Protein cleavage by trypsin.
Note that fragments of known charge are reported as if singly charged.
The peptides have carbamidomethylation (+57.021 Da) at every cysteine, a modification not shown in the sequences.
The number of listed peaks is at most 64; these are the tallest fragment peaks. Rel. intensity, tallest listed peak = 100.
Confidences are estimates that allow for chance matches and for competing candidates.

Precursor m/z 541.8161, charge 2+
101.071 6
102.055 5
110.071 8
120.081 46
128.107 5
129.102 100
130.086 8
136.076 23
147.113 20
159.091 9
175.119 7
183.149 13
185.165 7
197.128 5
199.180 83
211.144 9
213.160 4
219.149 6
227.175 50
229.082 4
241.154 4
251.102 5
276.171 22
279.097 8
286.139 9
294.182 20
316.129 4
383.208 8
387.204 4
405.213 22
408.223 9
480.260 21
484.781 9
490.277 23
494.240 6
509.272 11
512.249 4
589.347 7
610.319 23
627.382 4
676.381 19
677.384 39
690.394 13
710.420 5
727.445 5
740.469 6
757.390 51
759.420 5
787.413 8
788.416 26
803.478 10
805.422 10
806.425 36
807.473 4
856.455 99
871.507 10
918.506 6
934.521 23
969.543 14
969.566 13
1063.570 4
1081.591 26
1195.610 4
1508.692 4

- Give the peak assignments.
  120.081 → F immonium
129.102 → y1-H2O
130.086 → y1-NH3
147.113 → y1
185.165 → IV-CO internal
199.180 → a2
213.160 → IV internal
227.175 → b2
276.171 → y2-H2O
294.182 → y2
408.223 → y3
509.272 → y4
610.319 → y5
757.390 → y6
856.455 → y7
918.506 → b8-H2O
969.543 → y8

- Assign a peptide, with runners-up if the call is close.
  IIVFTTNFK (confidence 0.99)